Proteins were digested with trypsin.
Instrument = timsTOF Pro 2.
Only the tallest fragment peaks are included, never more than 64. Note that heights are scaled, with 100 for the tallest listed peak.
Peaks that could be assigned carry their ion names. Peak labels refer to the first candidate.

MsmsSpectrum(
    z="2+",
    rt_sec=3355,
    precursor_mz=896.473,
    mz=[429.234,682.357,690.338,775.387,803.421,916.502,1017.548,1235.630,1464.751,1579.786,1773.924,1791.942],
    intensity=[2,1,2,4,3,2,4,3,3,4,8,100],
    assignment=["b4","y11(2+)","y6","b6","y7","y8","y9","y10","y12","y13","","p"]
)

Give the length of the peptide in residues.
Length: 15 residues.

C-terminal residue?
The residue is lysine (K).

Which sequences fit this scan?
VLDTKW[Dioxidation]TLLQEQGTK (good)